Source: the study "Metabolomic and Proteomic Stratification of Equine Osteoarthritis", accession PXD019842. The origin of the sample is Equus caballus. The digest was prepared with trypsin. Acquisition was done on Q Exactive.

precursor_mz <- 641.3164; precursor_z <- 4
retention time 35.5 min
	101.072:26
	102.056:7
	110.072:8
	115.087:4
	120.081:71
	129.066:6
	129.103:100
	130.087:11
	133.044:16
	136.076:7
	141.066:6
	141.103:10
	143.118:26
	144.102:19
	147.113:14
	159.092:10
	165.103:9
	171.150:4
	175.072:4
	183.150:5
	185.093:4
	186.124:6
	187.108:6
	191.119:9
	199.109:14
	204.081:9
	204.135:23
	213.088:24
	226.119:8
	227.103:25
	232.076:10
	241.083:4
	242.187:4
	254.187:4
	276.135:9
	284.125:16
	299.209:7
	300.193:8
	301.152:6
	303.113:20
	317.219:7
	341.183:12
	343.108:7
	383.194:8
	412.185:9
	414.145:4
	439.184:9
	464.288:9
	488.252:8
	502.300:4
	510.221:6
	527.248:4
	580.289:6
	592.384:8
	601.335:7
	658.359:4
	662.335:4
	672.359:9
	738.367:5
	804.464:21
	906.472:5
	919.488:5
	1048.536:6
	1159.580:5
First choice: LK[Carboxymethyl]PEPDAQC[Carbamidomethyl]AAFQEDPDKFLGK (confidence 35%) / something else (confidence 65%)
Precursor neutral mass: 2561.236 Da
Assigned peaks:
	101.072:26 [immonium Q]
	102.056:7 [immonium E]
	110.072:8 [unknown]
	115.087:4 [unknown]
	120.081:71 [immonium F]
	129.066:6 [unknown]
	129.103:100 [y1-H2O]
	130.087:11 [y1-NH3]
	133.044:16 [immonium C(cam)]
	136.076:7 [unknown]
	141.066:6 [unknown]
	141.103:10 [unknown]
	143.118:26 [unknown]
	144.102:19 [unknown]
	147.113:14 [y1]
	159.092:10 [unknown]
	165.103:9 [unknown]
	171.150:4 [unknown]
	175.072:4 [unknown]
	183.150:5 [unknown]
	185.093:4 [unknown]
	186.124:6 [y2-H2O]
	187.108:6 [y2-NH3]
	191.119:9 [unknown]
	199.109:14 [unknown]
	204.081:9 [unknown]
	204.135:23 [y2]
	213.088:24 [unknown]
	226.119:8 [unknown]
	227.103:25 [unknown]
	232.076:10 [unknown]
	241.083:4 [unknown]
	242.187:4 [unknown]
	254.187:4 [unknown]
	276.135:9 [unknown]
	284.125:16 [PDA internal]
	299.209:7 [y3-H2O]
	300.193:8 [b2]
	301.152:6 [unknown]
	303.113:20 [C[Carbamidomethyl]AA internal]
	317.219:7 [y3]
	341.183:12 [PDK internal]
	343.108:7 [unknown]
	383.194:8 [unknown]
	412.185:9 [PDAQ internal]
	414.145:4 [unknown]
	439.184:9 [PEPD internal]
	464.288:9 [y4]
	488.252:8 [PDKF internal]
	502.300:4 [unknown]
	510.221:6 [PEPDA internal]
	527.248:4 [unknown]
	580.289:6 [y10-NH3²⁺]
	592.384:8 [y5]
	601.335:7 [PDKFL internal]
	658.359:4 [PDKFLG internal]
	662.335:4 [y11²⁺]
	672.359:9 [unknown]
	738.367:5 [b6]
	804.464:21 [y7]
	906.472:5 [unknown]
	919.488:5 [y8]
	1048.536:6 [y9]
	1159.580:5 [unknown]